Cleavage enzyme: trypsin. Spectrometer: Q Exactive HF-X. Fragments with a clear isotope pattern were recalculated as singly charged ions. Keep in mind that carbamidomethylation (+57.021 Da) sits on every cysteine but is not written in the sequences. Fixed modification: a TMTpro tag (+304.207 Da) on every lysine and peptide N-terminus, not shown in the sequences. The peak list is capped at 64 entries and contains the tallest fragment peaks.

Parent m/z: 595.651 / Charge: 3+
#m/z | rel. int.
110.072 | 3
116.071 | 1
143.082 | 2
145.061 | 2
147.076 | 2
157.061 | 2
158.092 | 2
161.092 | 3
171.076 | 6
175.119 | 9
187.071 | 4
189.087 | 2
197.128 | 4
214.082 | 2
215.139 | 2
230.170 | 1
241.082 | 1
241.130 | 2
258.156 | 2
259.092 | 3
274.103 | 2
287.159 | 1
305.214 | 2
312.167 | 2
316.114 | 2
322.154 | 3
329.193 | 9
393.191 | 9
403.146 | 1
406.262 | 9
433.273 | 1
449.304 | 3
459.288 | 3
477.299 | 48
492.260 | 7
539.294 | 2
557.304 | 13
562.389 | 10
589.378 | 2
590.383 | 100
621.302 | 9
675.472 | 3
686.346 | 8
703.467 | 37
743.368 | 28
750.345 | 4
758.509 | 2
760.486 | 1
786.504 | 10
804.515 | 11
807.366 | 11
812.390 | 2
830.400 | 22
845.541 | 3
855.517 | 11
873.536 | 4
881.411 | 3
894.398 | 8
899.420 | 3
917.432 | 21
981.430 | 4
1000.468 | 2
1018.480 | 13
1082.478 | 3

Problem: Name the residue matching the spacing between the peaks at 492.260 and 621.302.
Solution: Subtraction gives 129.042, which matches the residue mass of glutamate (E) (129.043).

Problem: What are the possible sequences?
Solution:
* TALLTSSGEEVAM(+15.99)R [firm]

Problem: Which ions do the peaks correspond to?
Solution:
145.061  int SG
158.092  y1-NH3
161.092  int TS-CO
171.076  int TS-H2O
175.119  y1
187.071  int GE
189.087  int TS
197.128  int LT-H2O
215.139  int LT
241.082  int EE-H2O
258.156  y2-CH4SO
259.092  int EE
274.103  int SGE
305.214  cleaved tag
316.114  int GEE
322.154  y2
329.193  y3-CH4SO
393.191  y3
403.146  int SGEE
406.262  b1
449.304  a2
459.288  b2-H2O
477.299  b2
492.260  y4
557.304  y5-CH4SO
562.389  a3
590.383  b3
621.302  y5
675.472  a4
686.346  y6-CH4SO
703.467  b4
743.368  y7-CH4SO
750.345  y6
786.504  b5-H2O
804.515  b5
807.366  y7
830.400  y8-CH4SO
873.536  b6-H2O
894.398  y8
917.432  y9-CH4SO
981.430  y9
1018.480  y10-CH4SO
1082.478  y10

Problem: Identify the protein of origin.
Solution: LOW QUALITY PROTEIN: lamin-A (LOC103057051, A0A9F5INU0), residues 339 to 352.

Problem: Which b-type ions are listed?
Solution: b1, b2, b3, b4 and b5.

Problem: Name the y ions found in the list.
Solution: y1, y2, y3, y4, y5, y6, y7, y8, y9 and y10.

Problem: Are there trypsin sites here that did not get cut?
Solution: None.